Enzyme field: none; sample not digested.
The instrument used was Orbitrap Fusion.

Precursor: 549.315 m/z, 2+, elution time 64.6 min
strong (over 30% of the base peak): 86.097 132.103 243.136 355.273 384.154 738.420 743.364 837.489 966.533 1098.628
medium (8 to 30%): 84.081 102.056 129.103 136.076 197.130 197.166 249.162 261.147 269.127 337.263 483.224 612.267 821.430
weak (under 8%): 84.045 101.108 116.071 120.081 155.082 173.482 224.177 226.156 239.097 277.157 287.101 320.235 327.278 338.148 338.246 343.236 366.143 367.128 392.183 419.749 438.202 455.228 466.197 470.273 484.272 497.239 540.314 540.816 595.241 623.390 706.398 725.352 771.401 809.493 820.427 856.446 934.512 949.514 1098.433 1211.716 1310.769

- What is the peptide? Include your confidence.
  KLLPGNDVEI
Confidence: 99%
Other candidates: -

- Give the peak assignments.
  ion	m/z
immonium E-H2O	84.045
immonium K-NH3	84.081
immonium L/I	86.097
a1	101.108
immonium E	102.056
y1	132.103
internal-PG	155.082
b2-H2O	224.177
y2-H2O	243.136
y2	261.147
internal-PGN	269.127
internal-GND	287.101
a3	327.278
b3-H2O	337.263
b3-NH3	338.246
b3	355.273
internal-PGND	384.154
internal-PGNDV	483.224
p-H2O²⁺	540.314
internal-PGNDVE	612.267
b6	623.390
y7-H2O	725.352
b7	738.420
y7	743.364
a8	809.493
b8	837.489
y8	856.446
b9-NH3	949.514
b9	966.533

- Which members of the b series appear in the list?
  b3, b6, b7, b8 and b9.

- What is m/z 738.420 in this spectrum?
  m/z 738.420 is b7: the first 7 residues (KLLPGND), charge 1+.

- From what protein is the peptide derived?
  Spindle assembly abnormal protein 6 homolog (SASS6, Q6UVJ0), residues 140 to 149.

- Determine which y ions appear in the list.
  y1, y2, y7 and y8.